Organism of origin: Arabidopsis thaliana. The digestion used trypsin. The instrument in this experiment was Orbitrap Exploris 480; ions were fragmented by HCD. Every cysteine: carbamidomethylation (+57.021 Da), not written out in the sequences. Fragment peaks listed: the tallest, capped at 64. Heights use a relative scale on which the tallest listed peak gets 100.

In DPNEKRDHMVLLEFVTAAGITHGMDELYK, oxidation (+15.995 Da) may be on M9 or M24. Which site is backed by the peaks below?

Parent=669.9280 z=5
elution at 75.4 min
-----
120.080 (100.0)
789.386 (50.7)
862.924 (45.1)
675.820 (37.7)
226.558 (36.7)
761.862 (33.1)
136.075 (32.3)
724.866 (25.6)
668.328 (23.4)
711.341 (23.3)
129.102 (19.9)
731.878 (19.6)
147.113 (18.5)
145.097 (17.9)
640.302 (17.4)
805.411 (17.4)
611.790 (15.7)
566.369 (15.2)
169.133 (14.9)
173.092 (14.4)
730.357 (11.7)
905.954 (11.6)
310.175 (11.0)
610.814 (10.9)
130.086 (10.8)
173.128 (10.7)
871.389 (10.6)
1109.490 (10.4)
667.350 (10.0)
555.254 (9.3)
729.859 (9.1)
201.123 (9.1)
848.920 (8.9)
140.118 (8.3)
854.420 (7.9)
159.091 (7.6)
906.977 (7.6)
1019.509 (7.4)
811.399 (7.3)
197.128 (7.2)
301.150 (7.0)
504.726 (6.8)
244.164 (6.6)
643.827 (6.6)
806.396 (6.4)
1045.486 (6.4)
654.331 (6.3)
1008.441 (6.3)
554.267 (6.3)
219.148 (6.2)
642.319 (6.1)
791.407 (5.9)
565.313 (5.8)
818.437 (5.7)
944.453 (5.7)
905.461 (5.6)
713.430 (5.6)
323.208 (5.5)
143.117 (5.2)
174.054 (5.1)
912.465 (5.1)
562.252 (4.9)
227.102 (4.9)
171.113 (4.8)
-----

Ion evidence (y12^2 at 675.820, b13^2 at 789.386 and b14^2 at 862.924) fits M24, not M9. The peptide is DPNEKRDHMVLLEFVTAAGITHGM[+15.9949]DELYK; the site is M24.

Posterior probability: 99%
Ions assigned: y1 (147.113) | y2 (310.175) | y7 (871.389) | y8 (1008.441) | y8^2 (504.726) | y9 (1109.490) | y9^2 (555.254) | y11^2 (640.302) | y12^2 (675.820) | y13^2 (711.341) | y14^2 (761.862) | y15^2 (811.399) | b9^2 (562.252) | b10^2 (611.790) | b11^2 (668.328) | b12^2 (724.866) | b13^2 (789.386) | b14^2 (862.924) | b15^2 (912.465) | b16^3 (642.319) | y1-H2O (129.102) | y1-NH3 (130.086) | y9-CH4SO (1045.486) | y14-CH4SO^2 (729.859) | b14-NH3^2 (854.420) | internal GI-CO (143.117) | internal TA-CO (145.097) | internal GI (171.113) | internal TA (173.092) | internal VT-CO (173.128) | internal VT (201.123) | internal TAAG (301.150) | F immonium (120.080) | Y immonium (136.075) | y14-CH4SO^2 isotope (730.357)